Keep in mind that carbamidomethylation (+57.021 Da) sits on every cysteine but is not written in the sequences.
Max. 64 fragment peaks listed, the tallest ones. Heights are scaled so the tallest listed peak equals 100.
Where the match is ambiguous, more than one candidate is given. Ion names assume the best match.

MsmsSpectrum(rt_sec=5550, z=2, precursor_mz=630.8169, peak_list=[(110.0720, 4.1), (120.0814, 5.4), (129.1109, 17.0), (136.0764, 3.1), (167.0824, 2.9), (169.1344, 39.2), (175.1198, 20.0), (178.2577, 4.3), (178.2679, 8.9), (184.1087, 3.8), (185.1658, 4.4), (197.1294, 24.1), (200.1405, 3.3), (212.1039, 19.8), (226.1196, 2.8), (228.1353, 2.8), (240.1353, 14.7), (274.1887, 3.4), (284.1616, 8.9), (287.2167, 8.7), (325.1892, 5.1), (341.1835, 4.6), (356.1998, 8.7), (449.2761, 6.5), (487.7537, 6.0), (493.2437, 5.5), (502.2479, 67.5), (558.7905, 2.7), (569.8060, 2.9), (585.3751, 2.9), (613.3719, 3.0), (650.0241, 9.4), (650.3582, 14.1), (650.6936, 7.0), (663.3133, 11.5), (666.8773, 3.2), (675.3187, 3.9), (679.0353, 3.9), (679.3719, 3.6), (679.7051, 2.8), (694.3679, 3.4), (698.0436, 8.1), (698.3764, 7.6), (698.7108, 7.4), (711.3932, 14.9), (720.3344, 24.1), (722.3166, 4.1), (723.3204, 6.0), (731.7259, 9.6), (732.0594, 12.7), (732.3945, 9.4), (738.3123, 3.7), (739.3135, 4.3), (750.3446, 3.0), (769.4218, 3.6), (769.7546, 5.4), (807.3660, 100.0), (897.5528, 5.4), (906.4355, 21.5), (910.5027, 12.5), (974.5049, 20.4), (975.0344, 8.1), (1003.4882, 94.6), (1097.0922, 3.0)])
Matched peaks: y(1) +R at 175.1198 | y(5) at 663.3133 | y(6) +G at 720.3344 | y(7) +S at 807.3660 | y(8) +V at 906.4355 | y(9) +P at 1003.4882 | y(9)++ at 502.2479 | y(10)++ +I at 558.7905 | y(9)-H2O++ at 493.2437 | b(3)-H2O at 240.1353 | internal-PV-CO at 169.1344 | internal-PV at 197.1294 | internal-PVS at 284.1616 | internal-PVSG at 341.1835 | imm(F) at 120.0814
Candidate: GSIPVSGPEFDR
Probability correct: 0.99
Mods: none | Theoretical neutral mass: 1259.6146 Da | Error: +3.7 ppm | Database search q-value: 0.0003 | Taxon: Rhizobium etli | Neutral mass: 1259.619 Da | Order not shown by the fragments: G1-S2, P8-D11

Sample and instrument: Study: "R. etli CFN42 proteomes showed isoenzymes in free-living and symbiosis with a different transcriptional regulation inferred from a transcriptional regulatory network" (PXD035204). Material from Rhizobium etli CFN 42 was analysed. Sample conditions: strain: CFN42; material: bacteroids from root nodules; setting: symbiosis with Phaseolus vulgaris; time: 18 days post-inoculation. enzyme=trypsin. Instrument: LTQ; fragmentation: HCD.